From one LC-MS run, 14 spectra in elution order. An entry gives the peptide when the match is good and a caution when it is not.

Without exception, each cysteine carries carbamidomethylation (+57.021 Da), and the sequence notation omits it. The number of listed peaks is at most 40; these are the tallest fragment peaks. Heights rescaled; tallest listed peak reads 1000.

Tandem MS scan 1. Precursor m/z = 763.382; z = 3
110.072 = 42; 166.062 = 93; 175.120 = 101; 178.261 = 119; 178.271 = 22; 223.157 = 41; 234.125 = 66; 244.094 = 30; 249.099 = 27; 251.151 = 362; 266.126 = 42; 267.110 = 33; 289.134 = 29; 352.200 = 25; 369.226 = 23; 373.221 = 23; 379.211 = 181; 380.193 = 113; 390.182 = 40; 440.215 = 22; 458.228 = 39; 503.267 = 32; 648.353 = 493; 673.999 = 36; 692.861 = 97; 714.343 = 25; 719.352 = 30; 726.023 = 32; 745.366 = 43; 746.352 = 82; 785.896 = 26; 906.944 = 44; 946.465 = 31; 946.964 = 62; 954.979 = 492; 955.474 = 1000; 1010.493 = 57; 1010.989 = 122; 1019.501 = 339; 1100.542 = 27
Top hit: IHQPGGQAN[+0.9840]QRPQQSYQPPR
ID confidence: 65%
Lower-ranked matches: IHQPGGQ[+0.9840]ANQRPQQSYQPPR, 15%
Source protein: Translation initiation factor IF-2 (infB, Q2KDZ5)
Assignments for the leading candidate:
  175.12 y1+
  369.23 y3+
  692.86 y11++
  785.90 y13++
  906.94 y16++
  955.47 y17++
  1019.50 y18++
  251.15 b2+
  379.21 b3+
  352.20 y3-NH3+
  946.47 y17-H2O++
  946.96 y17-NH3++
  1010.49 y18-H2O++
  1010.99 y18-NH3++
  223.16 a2+
  244.09 internal N[+0.9840]Q
  266.13 internal HQ
  110.07 H immonium

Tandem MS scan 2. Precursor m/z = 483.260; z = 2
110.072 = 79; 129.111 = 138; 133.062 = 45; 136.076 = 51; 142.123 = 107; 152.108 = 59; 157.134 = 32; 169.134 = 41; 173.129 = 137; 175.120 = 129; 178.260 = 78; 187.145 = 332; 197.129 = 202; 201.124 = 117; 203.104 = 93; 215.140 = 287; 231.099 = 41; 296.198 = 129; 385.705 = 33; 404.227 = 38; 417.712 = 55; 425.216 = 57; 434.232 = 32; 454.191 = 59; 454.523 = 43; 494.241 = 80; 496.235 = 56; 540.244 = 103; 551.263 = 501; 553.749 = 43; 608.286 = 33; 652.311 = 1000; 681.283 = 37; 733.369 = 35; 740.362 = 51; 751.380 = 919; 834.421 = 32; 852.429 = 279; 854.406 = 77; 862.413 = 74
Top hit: LTVTGSTMR
ID confidence: 99%
Source protein: Probable quinone oxidoreductase protein (RHE_CH01141, Q2KB38)
Assignments:
  175.12 y1+
  494.24 y4+
  551.26 y5+
  652.31 y6+
  751.38 y7+
  852.43 y8+
  215.14 b2+
  733.37 y7-H2O+
  834.42 y8-H2O+
  417.71 y8-H2O++
  197.13 b2-H2O+
  296.20 b3-H2O+
  187.15 a2+
  173.13 internal TV-CO
  201.12 internal TV

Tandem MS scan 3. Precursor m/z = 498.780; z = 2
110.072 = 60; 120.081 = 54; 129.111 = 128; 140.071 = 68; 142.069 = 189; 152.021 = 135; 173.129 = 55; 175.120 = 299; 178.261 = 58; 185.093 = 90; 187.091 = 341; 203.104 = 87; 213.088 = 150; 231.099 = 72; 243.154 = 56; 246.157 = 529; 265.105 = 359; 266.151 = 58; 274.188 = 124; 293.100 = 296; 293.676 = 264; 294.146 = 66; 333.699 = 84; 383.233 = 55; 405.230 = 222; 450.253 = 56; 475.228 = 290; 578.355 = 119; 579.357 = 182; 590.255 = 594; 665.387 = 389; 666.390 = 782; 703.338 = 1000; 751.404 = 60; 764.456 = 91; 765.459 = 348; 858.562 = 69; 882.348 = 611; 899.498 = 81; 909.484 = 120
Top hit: PPVTLQDAR
ID confidence: 35%
Assignments:
  175.12 y1+
  246.16 y2+
  899.50 y8+
  450.25 y8++
  751.40 b7+

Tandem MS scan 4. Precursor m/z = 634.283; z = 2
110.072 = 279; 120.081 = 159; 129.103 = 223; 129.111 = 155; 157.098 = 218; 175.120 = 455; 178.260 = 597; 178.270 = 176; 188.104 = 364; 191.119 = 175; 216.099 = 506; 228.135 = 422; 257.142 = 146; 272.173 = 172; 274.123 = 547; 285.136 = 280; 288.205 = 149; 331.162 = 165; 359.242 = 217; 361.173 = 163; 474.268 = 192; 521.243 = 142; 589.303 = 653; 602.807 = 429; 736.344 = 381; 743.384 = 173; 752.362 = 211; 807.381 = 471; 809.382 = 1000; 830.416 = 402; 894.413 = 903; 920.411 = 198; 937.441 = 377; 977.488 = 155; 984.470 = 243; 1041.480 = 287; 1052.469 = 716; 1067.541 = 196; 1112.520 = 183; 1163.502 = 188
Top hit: NTDQGYDN[+0.9840]ALR
ID confidence: 99%
Source protein: Probable oxidoreductase protein, aldo/keto reductase family (RHE_CH03966, Q2K375)
Assignments:
  175.12 y1+
  288.21 y2+
  359.24 y3+
  474.27 y4+
  752.36 y6+
  809.38 y7+
  937.44 y8+
  1052.47 y9+
  216.10 b2+
  920.41 y8-NH3+
  188.10 a2+

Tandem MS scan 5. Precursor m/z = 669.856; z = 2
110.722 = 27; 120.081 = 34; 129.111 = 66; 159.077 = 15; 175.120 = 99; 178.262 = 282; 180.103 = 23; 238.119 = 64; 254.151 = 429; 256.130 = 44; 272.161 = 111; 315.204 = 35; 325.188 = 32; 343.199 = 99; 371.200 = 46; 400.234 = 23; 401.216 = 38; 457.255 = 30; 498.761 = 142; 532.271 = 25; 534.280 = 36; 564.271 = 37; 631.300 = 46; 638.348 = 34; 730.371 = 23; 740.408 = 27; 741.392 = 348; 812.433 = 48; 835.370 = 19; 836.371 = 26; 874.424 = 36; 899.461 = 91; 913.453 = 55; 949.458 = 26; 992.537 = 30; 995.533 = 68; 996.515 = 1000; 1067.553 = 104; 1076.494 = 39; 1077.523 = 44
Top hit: GTIAPSAPAATPQ[+0.9840]R
ID confidence: 95%
Source protein: Hypothetical conserved protein (RHE_CH02340, Q2K7R6)
Assignments:
  175.12 y1+
  401.22 y3+
  741.39 y7+
  371.20 y7++
  812.43 y8+
  899.46 y9+
  996.52 y10+
  498.76 y10++
  1067.55 y11+
  534.28 y11++
  159.08 b2+
  272.16 b3+
  343.20 b4+
  254.15 b3-H2O+
  325.19 b4-H2O+
  315.20 a4+
  238.12 internal APS-H2O
  256.13 internal APS

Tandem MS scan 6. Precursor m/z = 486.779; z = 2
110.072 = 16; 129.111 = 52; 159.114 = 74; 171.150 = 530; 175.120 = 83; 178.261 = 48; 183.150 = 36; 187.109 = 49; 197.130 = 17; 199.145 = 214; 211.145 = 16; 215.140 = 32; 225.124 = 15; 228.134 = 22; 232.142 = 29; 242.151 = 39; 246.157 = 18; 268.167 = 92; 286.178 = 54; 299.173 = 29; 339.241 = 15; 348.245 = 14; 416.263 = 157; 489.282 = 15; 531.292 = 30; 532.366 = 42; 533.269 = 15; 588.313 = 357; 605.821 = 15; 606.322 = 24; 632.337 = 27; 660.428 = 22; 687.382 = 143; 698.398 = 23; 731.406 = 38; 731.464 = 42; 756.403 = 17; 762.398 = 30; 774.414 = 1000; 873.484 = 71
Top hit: IQVVVSN[+0.9840]GR
ID confidence: 60%
Lower-ranked matches: QLVKEAER, 5%
Assignments for the leading candidate:
  175.12 y1+
  232.14 y2+
  533.27 y5+
  632.34 y6+
  731.41 y7+
  242.15 b2+
  225.12 b2-NH3+

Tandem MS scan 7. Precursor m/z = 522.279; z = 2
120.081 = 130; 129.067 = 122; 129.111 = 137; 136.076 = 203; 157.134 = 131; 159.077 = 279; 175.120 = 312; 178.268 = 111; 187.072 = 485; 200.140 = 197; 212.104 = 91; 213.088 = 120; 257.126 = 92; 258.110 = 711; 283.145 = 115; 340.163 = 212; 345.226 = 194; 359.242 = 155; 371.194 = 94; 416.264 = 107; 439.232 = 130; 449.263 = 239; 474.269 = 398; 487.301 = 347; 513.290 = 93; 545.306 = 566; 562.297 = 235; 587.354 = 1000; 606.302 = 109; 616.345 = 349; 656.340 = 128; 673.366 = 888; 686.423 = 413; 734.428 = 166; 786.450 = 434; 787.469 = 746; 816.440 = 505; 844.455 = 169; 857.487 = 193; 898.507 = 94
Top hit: FGYIGGTTAR isolated at M+1
ID confidence: 35%
Lower-ranked matches: QQAELAVER, 20%
Assignments for the leading candidate:
  175.12 y1+
  562.30 y6+
  439.23 y9-H2O++
  340.16 a3+
  120.08 F immonium
  136.08 Y immonium

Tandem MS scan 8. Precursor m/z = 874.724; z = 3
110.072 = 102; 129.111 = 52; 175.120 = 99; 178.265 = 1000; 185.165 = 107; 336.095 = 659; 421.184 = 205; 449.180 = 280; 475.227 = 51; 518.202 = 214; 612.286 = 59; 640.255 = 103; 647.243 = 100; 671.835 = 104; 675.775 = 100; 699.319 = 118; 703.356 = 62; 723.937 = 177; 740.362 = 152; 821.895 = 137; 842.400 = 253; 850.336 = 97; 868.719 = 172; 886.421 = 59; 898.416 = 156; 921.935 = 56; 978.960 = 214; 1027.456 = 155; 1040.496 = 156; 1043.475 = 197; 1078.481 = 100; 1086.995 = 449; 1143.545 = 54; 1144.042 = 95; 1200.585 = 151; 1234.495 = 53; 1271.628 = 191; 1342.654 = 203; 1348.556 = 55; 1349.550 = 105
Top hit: AHGDLSEN[+0.9840]AEYHAAKEAQSHNEGR
ID confidence: 85%
Lower-ranked matches: AHGDLSENAEYHAAKEAQSHNEGR isolated at M+1, 5%
Source protein: Transcription elongation factor GreA (greA, Q2K600)
Assignments for the leading candidate:
  175.12 y1+
  475.23 y4+
  612.29 y5+
  699.32 y6+
  898.42 y8+
  1027.46 y9+
  868.72 parent-H2O+++
  110.07 H immonium

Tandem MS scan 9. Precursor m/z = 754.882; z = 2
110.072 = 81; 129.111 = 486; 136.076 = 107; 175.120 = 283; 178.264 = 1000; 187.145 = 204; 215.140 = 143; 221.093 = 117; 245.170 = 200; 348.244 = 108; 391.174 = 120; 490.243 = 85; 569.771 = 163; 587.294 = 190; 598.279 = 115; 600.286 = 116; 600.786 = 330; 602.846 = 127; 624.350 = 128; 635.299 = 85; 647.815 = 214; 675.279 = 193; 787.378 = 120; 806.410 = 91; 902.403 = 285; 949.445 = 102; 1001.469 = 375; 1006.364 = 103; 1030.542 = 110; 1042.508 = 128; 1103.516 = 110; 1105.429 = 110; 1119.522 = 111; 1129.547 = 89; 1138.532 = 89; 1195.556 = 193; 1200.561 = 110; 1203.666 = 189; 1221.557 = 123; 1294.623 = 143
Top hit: TIVGHVDAEPWER
ID confidence: 99%
Source protein: DNA gyrase subunit A (gyrA, Q2K8E2); Peptide ends: one end was not made by the enzyme
Assignments:
  175.12 y1+
  490.24 y3+
  587.29 y4+
  787.38 y6+
  902.40 y7+
  1001.47 y8+
  1138.53 y9+
  569.77 y9++
  1195.56 y10+
  598.28 y10++
  1294.62 y11+
  647.82 y11++
  215.14 b2+
  187.15 a2+
  110.07 H immonium

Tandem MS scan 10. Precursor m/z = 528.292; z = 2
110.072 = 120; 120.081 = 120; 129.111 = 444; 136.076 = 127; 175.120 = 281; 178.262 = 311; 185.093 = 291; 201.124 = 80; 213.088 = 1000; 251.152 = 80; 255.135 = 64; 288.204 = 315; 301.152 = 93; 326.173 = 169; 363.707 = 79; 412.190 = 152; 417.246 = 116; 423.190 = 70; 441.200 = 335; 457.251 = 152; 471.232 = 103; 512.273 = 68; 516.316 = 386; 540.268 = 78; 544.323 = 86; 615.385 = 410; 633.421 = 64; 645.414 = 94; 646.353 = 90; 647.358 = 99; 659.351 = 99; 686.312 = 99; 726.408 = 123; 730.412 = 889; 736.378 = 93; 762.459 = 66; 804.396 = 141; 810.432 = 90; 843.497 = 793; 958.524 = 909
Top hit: PDIDVVELR
ID confidence: 99%
Source protein: Phosphate import ATP-binding protein PstB (pstB, Q2KCV5); Peptide ends: one end was not made by the enzyme
Assignments:
  175.12 y1+
  288.20 y2+
  417.25 y3+
  516.32 y4+
  615.39 y5+
  730.41 y6+
  843.50 y7+
  958.52 y8+
  213.09 b2+
  326.17 b3+
  441.20 b4+
  540.27 b5+
  423.19 b4-H2O+
  185.09 a2+
  512.27 a5+

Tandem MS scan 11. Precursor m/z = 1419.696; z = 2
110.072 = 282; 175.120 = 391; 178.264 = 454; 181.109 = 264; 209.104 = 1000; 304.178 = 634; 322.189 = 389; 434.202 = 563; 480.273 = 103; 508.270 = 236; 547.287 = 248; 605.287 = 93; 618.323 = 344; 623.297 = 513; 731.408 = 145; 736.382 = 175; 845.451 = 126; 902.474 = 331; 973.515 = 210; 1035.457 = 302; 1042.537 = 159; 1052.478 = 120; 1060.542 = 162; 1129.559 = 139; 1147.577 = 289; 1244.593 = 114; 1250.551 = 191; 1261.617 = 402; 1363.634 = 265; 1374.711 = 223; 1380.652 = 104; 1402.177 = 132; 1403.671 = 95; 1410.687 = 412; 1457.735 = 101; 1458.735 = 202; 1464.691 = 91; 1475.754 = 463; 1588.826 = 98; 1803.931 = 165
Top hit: HALWDLN[-17.0265]SDSGAITLNSSAGNLAIGSDR
ID confidence: 70%
Assignments:
  175.12 y1+
  434.20 y4+
  547.29 y5+
  618.32 y6+
  731.41 y7+
  845.45 y8+
  902.47 y9+
  973.52 y10+
  1060.54 y11+
  1147.58 y12+
  1261.62 y13+
  1374.71 y14+
  1475.75 y15+
  1588.83 y16+
  1803.93 y19+
  209.10 b2+
  322.19 b3+
  508.27 b4+
  623.30 b5+
  736.38 b6+
  1035.46 b9+
  1250.55 b12+
  1363.63 b13+
  1464.69 b14+
  1042.54 y11-H2O+
  1129.56 y12-H2O+
  1244.59 y13-NH3+
  1457.74 y15-H2O+
  1458.74 y15-NH3+
  304.18 b3-H2O+
  605.29 b5-H2O+
  181.11 a2+
  480.27 a4+
  1410.69 parent-H2O++
  110.07 H immonium

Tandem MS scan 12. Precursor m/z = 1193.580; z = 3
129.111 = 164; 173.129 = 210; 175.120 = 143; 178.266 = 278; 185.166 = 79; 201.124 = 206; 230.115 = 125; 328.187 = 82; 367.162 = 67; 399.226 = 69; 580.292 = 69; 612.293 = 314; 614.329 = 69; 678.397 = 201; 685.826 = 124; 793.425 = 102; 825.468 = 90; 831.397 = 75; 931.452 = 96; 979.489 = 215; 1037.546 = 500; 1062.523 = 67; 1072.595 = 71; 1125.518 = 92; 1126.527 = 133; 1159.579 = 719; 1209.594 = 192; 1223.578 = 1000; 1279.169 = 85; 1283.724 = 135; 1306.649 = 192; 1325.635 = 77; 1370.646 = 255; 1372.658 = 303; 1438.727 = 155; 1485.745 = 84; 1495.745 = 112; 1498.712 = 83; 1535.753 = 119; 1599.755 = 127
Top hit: SILGPDYIVHDDLGPDATVTQFPM[+15.9949]GEDTAFALR isolated at M+1
ID confidence: 90%
Source protein: Glycosyltransferase protein (pssH, Q2K5A2)
Assignments:
  175.12 y1+
  678.40 y6+
  793.43 y7+
  979.49 y9+
  1126.53 y10+
  1223.58 y11+
  612.29 y11++
  1370.65 y12+
  685.83 y12++
  1498.71 y13+
  1599.76 y14+
  201.12 b2+
  1325.64 b12+
  1438.73 b13+
  1495.75 b14+
  1062.52 y10-CH4SO+
  1159.58 y11-CH4SO+
  580.29 y11-CH4SO++
  1306.65 y12-CH4SO+
  1535.75 y14-CH4SO+
  931.45 b18-H2O++
  173.13 a2+
  230.12 internal TQ

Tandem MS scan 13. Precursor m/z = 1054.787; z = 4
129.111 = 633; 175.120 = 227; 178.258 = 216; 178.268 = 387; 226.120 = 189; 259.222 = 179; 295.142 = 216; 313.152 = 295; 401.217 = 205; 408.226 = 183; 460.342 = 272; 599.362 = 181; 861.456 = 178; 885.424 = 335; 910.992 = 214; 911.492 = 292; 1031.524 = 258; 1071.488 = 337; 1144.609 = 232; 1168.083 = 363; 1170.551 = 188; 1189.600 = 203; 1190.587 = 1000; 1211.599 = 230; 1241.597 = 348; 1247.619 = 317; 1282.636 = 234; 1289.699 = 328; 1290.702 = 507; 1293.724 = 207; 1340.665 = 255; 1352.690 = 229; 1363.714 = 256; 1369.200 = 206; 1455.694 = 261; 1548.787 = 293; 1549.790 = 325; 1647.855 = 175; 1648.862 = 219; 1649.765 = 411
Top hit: RQLQALIGAEFDHEIVFTSGGTESDNAAILSALEVMPER isolated at M+1
ID confidence: 55%
Lower-ranked matches: QRLQALIGAEFDHEIVFTSGGTESDNAAILSALEVMPER isolated at M+1, 5%
Assignments for the leading candidate:
  175.12 y1+
  401.22 y3+
  1031.52 y9+
  1144.61 y10+
  1247.62 y24++
  861.46 b15++
  910.99 b16++
  911.49 b16++ 13C

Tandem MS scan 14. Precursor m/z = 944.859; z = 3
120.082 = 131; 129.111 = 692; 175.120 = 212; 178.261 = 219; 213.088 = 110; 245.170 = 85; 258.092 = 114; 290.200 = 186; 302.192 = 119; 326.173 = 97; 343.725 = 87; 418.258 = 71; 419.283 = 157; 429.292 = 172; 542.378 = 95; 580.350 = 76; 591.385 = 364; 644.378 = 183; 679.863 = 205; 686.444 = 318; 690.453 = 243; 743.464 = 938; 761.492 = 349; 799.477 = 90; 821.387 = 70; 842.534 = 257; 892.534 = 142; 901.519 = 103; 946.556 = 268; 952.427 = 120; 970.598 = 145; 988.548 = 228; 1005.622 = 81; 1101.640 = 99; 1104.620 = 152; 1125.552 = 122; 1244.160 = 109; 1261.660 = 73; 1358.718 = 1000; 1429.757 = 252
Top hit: MAKQKVAMLTAGGLAPCLSSAVGGLIER isolated at M+3
ID confidence: 90%
Source protein: Pyrophosphate--fructose 6-phosphate 1-phosphotransferase (pfk, Q2K6A6)
Assignments:
  175.12 y1+
  644.38 y6+
  901.52 y9+
  988.55 y10+
  1101.64 y11+
  1261.66 y12+
  1358.72 y13+
  679.86 y13++
  1429.76 y14+

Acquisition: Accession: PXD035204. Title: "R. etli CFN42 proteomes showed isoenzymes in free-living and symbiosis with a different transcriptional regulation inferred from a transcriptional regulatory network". Species: Rhizobium etli CFN 42. Sample details: strain: CFN42; material: bacteroids from root nodules; setting: symbiosis with Phaseolus vulgaris; time: 18 days post-inoculation. Digestion was done with trypsin. Tandem mass spectra were obtained on LTQ by means of HCD fragmentation.